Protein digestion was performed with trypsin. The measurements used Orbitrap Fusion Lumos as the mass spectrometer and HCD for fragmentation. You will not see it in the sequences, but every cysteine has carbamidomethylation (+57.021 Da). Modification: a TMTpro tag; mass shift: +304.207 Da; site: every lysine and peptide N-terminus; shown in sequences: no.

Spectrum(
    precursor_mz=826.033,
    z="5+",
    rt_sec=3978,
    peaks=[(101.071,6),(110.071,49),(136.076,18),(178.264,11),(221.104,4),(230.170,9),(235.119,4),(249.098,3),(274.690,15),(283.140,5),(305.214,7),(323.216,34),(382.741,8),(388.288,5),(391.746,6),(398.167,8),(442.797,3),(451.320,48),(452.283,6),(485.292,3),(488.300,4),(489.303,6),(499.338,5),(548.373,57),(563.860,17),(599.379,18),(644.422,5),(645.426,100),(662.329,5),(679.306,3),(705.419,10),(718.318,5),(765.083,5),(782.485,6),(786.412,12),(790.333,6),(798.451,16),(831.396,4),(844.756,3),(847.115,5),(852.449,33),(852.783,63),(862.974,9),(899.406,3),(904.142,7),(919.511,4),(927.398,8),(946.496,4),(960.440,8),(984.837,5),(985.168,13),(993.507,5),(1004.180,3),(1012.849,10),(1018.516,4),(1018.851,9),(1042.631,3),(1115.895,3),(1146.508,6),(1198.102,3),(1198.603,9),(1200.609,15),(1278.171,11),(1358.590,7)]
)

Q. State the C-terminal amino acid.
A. That is lysine (K).

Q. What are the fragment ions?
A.
451.320  y1 +K
548.373  y2 +P
274.690  y2++
645.426  y3 +P
323.216  y3++
782.485  y4 +H
391.746  y4++
786.412  y11++
452.283  b1 +F
442.797  b2++ +K
499.338  b3++ +L
563.860  b4++ +E
599.379  b5++ +A
705.419  b7++ +PD
798.451  b9++ +AD
862.974  b10++ +E
919.511  b11++ +L
765.083  b15+++
1278.171  b17++ +FD
852.449  b17+++
946.496  b20+++ +PGQ
984.837  b21+++ +D
1018.516  b22+++ +T
235.119  internal HP
283.140  internal PGQ
398.167  internal DPGQ
718.318  internal PRSDFD
101.071  imm Q
110.071  imm H
136.076  imm Y
305.214  cleaved tag
852.783  b17+++ isotope
985.168  b21+++ isotope
1018.851  b22+++ isotope

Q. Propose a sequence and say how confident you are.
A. FKLEAPDADELPRSDFDPGQDTYQHPPK - 0.99

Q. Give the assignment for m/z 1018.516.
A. m/z 1018.516, ion b22+++, the first 22 residues (FKLEAPDADELPRSDFDPGQDT), charge 3+.

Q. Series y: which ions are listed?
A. y1, y2, y3, y4 and y11.